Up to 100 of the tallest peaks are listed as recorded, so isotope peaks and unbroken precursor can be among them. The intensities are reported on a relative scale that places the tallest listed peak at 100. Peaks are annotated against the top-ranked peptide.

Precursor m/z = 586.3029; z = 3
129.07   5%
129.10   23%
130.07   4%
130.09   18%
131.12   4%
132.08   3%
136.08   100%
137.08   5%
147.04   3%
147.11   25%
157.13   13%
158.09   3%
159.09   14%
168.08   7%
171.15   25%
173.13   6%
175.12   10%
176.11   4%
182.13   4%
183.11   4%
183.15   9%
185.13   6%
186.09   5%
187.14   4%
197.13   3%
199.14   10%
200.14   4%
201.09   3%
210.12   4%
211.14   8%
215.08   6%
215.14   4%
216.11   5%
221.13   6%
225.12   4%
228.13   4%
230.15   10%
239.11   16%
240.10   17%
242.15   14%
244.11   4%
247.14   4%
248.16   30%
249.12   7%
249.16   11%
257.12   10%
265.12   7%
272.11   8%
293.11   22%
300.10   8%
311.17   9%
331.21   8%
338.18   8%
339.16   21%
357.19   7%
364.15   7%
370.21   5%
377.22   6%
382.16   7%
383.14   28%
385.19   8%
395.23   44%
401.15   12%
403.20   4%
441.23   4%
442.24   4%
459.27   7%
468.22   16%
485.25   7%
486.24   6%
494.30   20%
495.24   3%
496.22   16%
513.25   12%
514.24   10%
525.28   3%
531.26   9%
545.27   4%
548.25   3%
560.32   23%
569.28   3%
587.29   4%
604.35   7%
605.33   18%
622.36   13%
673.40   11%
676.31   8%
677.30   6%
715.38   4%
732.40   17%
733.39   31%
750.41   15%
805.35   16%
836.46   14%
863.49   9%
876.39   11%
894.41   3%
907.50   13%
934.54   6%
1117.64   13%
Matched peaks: 136.08: imm Y, 395.23: y3+, 733.39: y6-NH3+, 248.16: y2+, 147.11: y1+, 129.10: y1-H2O+, 293.11: internal YE, 494.30: y4+, 605.33: y5-NH3+, 130.09: y1-NH3+, 732.40: y6-H2O+, 805.35: b7-H2O+, 750.41: y6+, 242.15: internal LQ, 622.36: y5+, 157.13: internal AL-CO, 513.25: b5-H2O+, 401.15: b4-NH3+, 876.39: b8-H2O+, 230.15: y2-H2O+, 257.12: internal QQ, 514.24: b5-NH3+, 863.49: y7+, 531.26: b5+, 676.31: b6-H2O+, 300.10: b3-NH3+, 265.12: internal YE-CO, 364.15: internal YEA, 168.08: b2-H2O+, 249.12: internal FT, 604.35: y5-H2O+, 221.13: internal FT-CO, 185.13: internal AL, 377.22: y3-H2O+, 677.30: b6-NH3+, 934.54: y8+, 370.21: internal LQQ, 186.09: b2+, 137.08: imm Y iso1, 215.14: internal TL, 200.14: internal QV-CO, 403.20: internal GMTL, 228.13: internal QV, 187.14: internal TL-CO, 247.14: internal VF, 894.41: b8+, 197.13: internal TL-H2O, 158.09: a2+, 201.09: internal EA
Interpretation: QGMTLYEALQQVFTK
Confidence: high, 99%
PTMs: none
Formula: C79H125N19O24S
Precursor mass error: +0.2 ppm
Backbone bonds with an ion: 10 of 14
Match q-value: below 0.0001
Protein match: Phosphoglucomutase (pgcA, A0A0B6AJ53)
Protein positions: 438-452
Order not fixed by the main ion series: Q1-G2, M3-L5, Y6-E7
Probable co-eluting peptide: VVSLGWPLAYLTQGVR (3+, m/z 587.00): 175.12: y1+, 199.14: b2+, 331.21: y3+, 560.32: y5+, 673.40: y6+, 836.46: y7+, 907.50: y8+, 1117.64: y10+

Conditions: The biological source of the sample is Priestia megaterium NBRC 15308 = ATCC 14581. Conditions of this sample: strain: NBRC 15308 (ATCC 14581). The protein sample was treated with trypsin for digestion. The instrument used was Q Exactive.